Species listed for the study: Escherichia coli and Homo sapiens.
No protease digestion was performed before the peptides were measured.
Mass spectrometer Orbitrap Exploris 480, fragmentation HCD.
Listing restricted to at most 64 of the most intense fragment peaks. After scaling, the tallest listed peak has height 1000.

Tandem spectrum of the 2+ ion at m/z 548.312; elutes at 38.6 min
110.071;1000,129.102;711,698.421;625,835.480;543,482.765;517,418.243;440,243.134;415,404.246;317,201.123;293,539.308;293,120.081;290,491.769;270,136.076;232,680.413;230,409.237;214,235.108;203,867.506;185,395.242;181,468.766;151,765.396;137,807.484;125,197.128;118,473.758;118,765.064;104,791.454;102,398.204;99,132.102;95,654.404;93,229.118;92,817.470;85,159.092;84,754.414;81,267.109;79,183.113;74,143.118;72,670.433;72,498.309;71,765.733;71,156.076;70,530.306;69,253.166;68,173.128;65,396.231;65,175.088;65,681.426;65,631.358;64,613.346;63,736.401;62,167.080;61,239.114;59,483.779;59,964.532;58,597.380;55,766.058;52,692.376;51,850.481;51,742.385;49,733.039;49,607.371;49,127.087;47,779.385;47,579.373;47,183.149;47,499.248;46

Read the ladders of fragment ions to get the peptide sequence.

The precursor is at m/z 548.312, its charge is 2+, and its neutral mass is 1094.609 Da.

Starting from water plus a proton (19.018), the y series reads from the C-terminus:
y1 132.102: +113.084 = L/I
y3 398.204: +266.102 = possibly E + H (order not shown)
y4 499.248: +101.044 = T
y6 754.414: +255.166 = possibly R + V (order not shown)
y7 867.506: +113.092 = L/I
Mass difference, last y ion to MH+: 228.11 = possibly D + L/I, or E + V, or M + P (order not shown)

b series from the N-terminal end, starting value H+ (1.007):
b2 229.118: +228.111 = possibly D + L/I, or E + V, or M + P (order not shown)
b4 498.309: +269.191 = possibly L/I + R (order not shown)
b6 698.421: +200.112 = possibly L/I + S, or T + V (order not shown)
b7 835.480: +137.059 = H
How far from the last b ion to MH+ minus water? 242.13 = possibly E + L/I, or K + N (order not shown)

b 498.309 plus y 754.414 differs from the neutral mass plus two protons by 156.10 = R
b 498.309 plus y 499.248 differs from the neutral mass plus two protons by 99.07 = V
b 835.480 plus y 132.102 differs from the neutral mass plus two protons by 129.04 = E

Result: (228.111 Da)LRVTHEL, incomplete where a mass is shown. L is written for L/I.

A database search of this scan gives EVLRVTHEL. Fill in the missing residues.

EV weighs 228.111, for the gap of 228.111.
The whole peptide comes to 1094.608 Da, against 1094.609 measured.

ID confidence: near certain
Explained peaks:
- 110.071: immonium H
- 698.421: b6
- 835.480: b7
- 482.765: b8++
- 418.243: b7++
- 243.134: y2-H2O
- 201.123: a2
- 539.308: parent-H2O++
- 680.413: b6-H2O
- 409.237: b7-H2O++
- 867.506: y7
- 807.484: a7
- 473.758: b8-H2O++
- 398.204: y3
- 132.102: y1
- 229.118: b2
- 817.470: b7-H2O
- 754.414: y6
- 267.109: internal HE
- 498.309: b4
- 239.114: internal TH
- 850.481: y7-NH3
- 499.248: y4